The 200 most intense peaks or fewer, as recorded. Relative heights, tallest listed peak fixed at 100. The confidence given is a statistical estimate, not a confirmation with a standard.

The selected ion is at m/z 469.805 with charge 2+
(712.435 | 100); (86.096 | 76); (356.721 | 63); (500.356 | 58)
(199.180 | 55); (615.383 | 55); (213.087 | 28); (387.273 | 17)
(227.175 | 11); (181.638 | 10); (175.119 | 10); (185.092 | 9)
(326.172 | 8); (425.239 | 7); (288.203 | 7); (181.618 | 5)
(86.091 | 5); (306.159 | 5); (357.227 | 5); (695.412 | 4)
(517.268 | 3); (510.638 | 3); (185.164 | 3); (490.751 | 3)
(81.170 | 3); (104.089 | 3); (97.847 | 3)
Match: LLPDIVIR [possible]; else LLPDLVIR [possible]
Annotation, taking the likeliest candidate: immonium L/I at 86.10, y1 at 175.12, PD-CO internal at 185.09, a2 at 199.18, PD internal at 213.09, b2 at 227.18, y2 at 288.20, LPD internal at 326.17, y6^2+ at 356.72, y3 at 387.27, PDIV internal at 425.24, y4 at 500.36, y5 at 615.38, y6-NH3 at 695.41, y6 at 712.44

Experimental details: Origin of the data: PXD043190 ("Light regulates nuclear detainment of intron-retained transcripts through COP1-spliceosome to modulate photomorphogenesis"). The material is from Arabidopsis thaliana. Conditions of this sample: genotype: DCS2 overexpression (YFP tag); treatment: immunoprecipitation bait DCS2 (YFP tag). Protease used: trypsin. Precursors were fragmented using HCD; instrument: Orbitrap Fusion.